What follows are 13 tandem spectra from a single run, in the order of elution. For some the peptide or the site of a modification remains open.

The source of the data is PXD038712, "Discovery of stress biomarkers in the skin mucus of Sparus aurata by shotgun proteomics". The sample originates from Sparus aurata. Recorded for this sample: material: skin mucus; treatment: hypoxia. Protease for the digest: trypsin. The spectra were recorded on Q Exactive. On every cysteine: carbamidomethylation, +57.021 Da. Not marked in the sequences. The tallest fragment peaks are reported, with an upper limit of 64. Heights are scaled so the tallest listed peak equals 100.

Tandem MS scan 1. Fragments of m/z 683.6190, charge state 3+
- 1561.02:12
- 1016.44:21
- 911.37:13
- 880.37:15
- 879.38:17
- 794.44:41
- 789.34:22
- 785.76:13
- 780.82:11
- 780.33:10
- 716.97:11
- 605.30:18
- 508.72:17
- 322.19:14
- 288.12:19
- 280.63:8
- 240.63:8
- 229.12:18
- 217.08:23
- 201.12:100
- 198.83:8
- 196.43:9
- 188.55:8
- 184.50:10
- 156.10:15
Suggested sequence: DIDECETGIHNCGPEFR - 0.90
Bond coverage: 5 of 16
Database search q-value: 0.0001
Protein's organism: Sparus aurata
Neutral mass: 2047.835 Da
Order not shown by the fragments: D1-I2, D3-I9, N11-C12, G13-E15, F16-R17
Peak identities:
201.12 → a2
229.12 → b2
288.12 → internal ETG
322.19 → y2
508.72 → y8++
605.30 → y5
879.38 → y7
1016.44 → y8

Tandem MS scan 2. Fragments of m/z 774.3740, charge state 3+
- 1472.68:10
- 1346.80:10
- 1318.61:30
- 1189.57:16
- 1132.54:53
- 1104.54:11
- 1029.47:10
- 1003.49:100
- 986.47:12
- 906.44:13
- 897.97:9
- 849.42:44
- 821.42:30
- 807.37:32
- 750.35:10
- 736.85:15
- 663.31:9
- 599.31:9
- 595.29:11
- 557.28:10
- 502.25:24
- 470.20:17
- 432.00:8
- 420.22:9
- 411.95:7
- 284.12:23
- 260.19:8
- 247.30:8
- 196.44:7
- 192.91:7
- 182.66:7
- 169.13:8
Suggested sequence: SATQIKTETDGGESGGSEPARSR - 0.60; anything else - 0.40
Neutral mass: 2320.100 Da
Peak identities:
502.25 → y10++
595.29 → b12++
986.47 → y10-NH3
1003.49 → y10
1189.57 → b12
1318.61 → b13

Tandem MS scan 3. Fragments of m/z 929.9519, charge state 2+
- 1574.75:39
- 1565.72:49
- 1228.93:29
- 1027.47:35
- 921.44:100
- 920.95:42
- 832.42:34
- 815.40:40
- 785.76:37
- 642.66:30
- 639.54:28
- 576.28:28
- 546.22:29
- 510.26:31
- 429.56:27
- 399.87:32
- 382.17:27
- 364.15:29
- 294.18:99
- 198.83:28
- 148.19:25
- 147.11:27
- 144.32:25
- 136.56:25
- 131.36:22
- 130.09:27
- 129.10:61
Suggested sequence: QGVDYIRPYQESEFK - 0.90
Bond coverage: 5 of 14
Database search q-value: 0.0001
Protein's organism: Sparus aurata
Neutral mass: 1857.889 Da
Order not shown by the fragments: Q1-V3, D4-R7, P8-E11, S12-E13
Peak identities:
129.10 → y1-H2O
130.09 → y1-NH3
147.11 → y1
294.18 → y2
364.15 → internal SEF
382.17 → b4-H2O
510.26 → y4
546.22 → b5-NH3
815.40 → b7-NH3
832.42 → b7
920.95 → p-H2O++
921.44 → p-NH3++
1027.47 → y8
1565.72 → b13
1574.75 → y12

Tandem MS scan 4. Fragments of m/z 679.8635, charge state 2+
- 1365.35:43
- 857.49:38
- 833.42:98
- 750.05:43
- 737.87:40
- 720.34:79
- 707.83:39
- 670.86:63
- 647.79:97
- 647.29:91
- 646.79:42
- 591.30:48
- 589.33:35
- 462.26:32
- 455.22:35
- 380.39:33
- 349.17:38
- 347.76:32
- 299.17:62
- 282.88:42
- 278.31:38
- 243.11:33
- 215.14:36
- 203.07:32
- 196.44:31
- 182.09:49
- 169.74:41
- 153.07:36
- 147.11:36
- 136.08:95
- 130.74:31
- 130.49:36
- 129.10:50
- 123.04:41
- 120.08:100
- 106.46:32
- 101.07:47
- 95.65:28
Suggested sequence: QAVQVLEELSDK - 0.99
Bond coverage: 7 of 11
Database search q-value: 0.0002
Protein's organism: Sparus aurata
Neutral mass: 1357.712 Da
Order not shown by the fragments: Q1-V3, Q4-V5, S10-D11
Peak identities:
101.07 → a1
129.10 → y1-H2O
147.11 → y1
182.09 → b2-H2O
299.17 → b3
349.17 → y3
462.26 → y4
591.30 → y5
670.86 → p-H2O++
720.34 → y6
833.42 → y7

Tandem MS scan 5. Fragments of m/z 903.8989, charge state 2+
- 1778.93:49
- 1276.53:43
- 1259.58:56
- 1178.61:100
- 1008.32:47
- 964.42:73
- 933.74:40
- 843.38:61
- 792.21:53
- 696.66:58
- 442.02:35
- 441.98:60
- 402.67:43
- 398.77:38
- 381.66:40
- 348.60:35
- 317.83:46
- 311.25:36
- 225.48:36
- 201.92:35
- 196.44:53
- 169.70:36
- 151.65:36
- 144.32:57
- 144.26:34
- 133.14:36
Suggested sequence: [+42.0106]-ASRLEEDLCCPVCR - 0.60; anything else - 0.40
Neutral mass: 1805.783 Da
Peak identities:
843.38 → b7
964.42 → y7
1276.53 → b10

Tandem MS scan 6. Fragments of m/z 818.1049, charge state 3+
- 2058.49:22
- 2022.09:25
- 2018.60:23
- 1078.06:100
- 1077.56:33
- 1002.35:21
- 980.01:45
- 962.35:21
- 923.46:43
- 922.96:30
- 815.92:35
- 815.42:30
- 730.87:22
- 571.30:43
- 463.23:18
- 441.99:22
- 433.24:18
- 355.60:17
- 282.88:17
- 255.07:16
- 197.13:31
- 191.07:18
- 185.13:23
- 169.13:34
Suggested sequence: ALNPVITNPIYDNRAPNTAELR - 0.60; anything else - 0.40
Neutral mass: 2451.293 Da
Peak identities:
185.13 → b2
571.30 → y10++
815.42 → y14++
815.92 → y14++ isotope
922.96 → y16++
923.46 → y16++ isotope
1077.56 → y19++

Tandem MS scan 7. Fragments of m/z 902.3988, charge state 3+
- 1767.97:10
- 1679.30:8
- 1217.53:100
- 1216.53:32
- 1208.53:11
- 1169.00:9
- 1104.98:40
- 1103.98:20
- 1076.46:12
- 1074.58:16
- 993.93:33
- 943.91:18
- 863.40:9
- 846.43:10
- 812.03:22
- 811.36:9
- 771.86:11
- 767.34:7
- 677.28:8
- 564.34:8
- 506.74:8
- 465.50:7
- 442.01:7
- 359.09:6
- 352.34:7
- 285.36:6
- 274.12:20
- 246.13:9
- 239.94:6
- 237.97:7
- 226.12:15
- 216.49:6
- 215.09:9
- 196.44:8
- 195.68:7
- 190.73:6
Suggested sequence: ICPQGYTCCTSGMEDELATLSRR - 0.60; anything else - 0.40
Neutral mass: 2704.175 Da
Peak identities:
246.13 → a2
274.12 → b2
811.36 → y21+++
863.40 → y15++
993.93 → y17++
1103.98 → y19++
1216.53 → y21++

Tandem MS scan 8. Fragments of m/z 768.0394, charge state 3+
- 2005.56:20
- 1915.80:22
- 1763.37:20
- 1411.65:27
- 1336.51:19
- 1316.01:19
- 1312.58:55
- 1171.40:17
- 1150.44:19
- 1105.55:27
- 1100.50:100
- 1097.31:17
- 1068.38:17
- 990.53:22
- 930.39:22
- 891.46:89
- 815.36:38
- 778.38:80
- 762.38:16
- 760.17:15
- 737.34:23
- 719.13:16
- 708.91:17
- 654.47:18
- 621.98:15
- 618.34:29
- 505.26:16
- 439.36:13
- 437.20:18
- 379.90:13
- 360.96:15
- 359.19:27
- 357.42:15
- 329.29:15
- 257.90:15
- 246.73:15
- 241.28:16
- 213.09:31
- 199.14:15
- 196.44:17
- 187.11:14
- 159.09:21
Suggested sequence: GLDWVREEDPDVLCLQETK - 0.90
Bond coverage: 7 of 18
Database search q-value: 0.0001
Protein's organism: Sparus aurata
Neutral mass: 2301.096 Da
Order not shown by the fragments: G1-D9, Q16-K19
Peak identities:
159.09 → Imm-W
213.09 → internal DP
359.19 → y3-H2O
505.26 → y4
618.34 → y5
778.38 → y6
891.46 → y7
990.53 → y8
1100.50 → b9
1105.55 → y9
1312.58 → b11
1411.65 → b12

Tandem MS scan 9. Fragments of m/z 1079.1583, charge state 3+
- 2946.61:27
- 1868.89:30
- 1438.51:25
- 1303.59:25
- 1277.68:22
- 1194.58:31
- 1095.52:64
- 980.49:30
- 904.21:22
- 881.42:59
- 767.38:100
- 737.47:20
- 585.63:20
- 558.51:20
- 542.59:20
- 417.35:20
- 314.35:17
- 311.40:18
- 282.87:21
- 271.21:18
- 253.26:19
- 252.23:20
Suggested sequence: AGNQLNNGWGDGGNAWGLMQVDVNPNGGGHTK - 0.60; anything else - 0.40
Neutral mass: 3234.453 Da
Peak identities:
767.38 → y8
881.42 → y9
980.49 → y10
1095.52 → y11
1194.58 → y12

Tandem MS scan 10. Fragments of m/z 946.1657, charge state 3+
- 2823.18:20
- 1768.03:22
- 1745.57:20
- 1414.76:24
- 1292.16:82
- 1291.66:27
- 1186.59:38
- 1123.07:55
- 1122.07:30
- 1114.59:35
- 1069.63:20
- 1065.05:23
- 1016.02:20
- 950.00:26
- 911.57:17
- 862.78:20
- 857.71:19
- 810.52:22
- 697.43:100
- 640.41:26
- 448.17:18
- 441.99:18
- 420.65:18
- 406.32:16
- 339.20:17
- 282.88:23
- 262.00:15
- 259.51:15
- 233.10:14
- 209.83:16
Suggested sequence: VGVPLQDVMVRNDSPCGTTIGPILAAR - 0.60; anything else - 0.40
Neutral mass: 2835.475 Da
Peak identities:
339.20 → internal PLQ
640.41 → y6
697.43 → y7
810.52 → y8
911.57 → y9
1069.63 → y11
1122.07 → y21++
1291.66 → b12-NH3

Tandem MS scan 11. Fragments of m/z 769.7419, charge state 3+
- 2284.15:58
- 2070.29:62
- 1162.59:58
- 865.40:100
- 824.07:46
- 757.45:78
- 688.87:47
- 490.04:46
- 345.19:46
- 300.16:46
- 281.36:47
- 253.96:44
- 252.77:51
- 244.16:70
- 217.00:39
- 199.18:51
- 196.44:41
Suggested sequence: KVISSELVSSLADLSENGSFPK - 0.60; anything else - 0.40
Neutral mass: 2306.204 Da
Peak identities:
244.16 → y2
300.16 → internal LAD
757.45 → b7
865.40 → y8

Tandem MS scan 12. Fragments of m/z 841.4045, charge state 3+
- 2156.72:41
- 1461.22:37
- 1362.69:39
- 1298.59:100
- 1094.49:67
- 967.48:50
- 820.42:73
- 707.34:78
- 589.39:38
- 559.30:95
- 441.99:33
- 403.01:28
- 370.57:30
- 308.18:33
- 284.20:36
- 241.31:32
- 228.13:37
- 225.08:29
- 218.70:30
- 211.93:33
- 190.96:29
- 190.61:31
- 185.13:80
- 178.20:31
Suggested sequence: LAVGGLLGDGEDDAGSQFLTGCLEK - 0.60; anything else - 0.40
Neutral mass: 2521.192 Da
Peak identities:
185.13 → b2
228.13 → internal AVG
284.20 → b3
707.34 → y6
820.42 → y7
967.48 → y8

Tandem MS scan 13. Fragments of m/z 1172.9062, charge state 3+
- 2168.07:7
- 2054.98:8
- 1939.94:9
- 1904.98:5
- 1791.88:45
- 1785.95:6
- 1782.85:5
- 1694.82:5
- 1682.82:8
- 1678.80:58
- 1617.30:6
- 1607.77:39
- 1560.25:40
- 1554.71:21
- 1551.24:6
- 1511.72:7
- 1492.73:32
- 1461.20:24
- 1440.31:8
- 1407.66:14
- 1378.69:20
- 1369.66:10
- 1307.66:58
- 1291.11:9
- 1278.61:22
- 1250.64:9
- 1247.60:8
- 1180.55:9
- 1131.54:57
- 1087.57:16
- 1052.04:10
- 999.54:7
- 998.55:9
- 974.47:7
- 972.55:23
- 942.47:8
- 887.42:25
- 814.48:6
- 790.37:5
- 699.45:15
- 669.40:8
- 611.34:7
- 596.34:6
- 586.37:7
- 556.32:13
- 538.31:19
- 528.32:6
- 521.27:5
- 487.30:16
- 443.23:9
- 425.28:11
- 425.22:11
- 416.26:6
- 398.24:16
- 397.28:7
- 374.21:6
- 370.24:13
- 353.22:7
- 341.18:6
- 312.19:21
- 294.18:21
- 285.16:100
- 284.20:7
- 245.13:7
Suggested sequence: GINLPTPSGVSPNDLDASVKFEFPFPSAEEAQR - 0.90
Bond coverage: 17 of 32
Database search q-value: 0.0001
Protein's organism: Sparus aurata
Neutral mass: 3515.697 Da
Order not shown by the fragments: G1-N3, P7-V10, P12-D14, A17-V19, P24-F25, S27-E30, A31-R33
Peak identities:
245.13 → internal FP
285.16 → b3
294.18 → internal LPT-H2O
312.19 → internal LPT
341.18 → internal PSGV
370.24 → a4
374.21 → y3
398.24 → b4
596.34 → b6
790.37 → y7
887.42 → y8
1131.54 → y10
1247.60 → y22++
1278.61 → y11
1291.11 → y23++
1407.66 → y12
1461.20 → y27++
1511.72 → y28++
1551.24 → y29-H2O++
1554.71 → y13
1560.25 → y29++
1682.82 → y14
1939.94 → y17
2054.98 → y18
2168.07 → y19